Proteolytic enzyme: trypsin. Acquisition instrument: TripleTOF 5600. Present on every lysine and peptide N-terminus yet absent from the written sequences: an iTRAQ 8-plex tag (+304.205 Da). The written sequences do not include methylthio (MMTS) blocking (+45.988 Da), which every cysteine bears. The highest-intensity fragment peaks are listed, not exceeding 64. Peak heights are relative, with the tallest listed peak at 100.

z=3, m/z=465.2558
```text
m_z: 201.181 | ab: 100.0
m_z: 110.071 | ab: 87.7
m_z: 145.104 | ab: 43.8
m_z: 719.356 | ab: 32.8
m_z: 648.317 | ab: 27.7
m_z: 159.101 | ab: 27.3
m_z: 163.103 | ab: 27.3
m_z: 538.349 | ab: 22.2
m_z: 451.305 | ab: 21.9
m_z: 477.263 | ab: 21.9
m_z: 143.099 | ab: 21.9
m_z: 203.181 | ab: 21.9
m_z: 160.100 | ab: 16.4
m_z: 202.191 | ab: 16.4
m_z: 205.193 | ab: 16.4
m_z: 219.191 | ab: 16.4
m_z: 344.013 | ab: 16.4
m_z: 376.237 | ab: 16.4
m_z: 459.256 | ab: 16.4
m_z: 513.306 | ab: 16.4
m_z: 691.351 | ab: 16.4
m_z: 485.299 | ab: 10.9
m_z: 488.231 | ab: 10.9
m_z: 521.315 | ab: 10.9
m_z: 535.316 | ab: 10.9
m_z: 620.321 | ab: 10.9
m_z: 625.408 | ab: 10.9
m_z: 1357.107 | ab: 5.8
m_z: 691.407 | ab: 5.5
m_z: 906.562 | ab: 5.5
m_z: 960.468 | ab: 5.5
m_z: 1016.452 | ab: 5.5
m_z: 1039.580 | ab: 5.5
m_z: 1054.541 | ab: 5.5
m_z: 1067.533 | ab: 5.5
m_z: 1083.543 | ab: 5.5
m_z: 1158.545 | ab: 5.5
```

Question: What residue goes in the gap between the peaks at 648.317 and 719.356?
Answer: Spacing 71.039 -> alanine (A), residue mass 71.037.

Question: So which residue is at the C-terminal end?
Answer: Lysine, written K.

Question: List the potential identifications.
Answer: GDGNAHSK
Confidence: 0.90

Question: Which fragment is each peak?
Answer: 110.071 H immonium; 459.256 y6 2+; 477.263 b2; 521.315 y2-NH3; 538.349 y2; 648.317 b4; 719.356 b5

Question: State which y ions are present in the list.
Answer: y2 and y6.

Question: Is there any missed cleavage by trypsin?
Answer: Zero missed sites.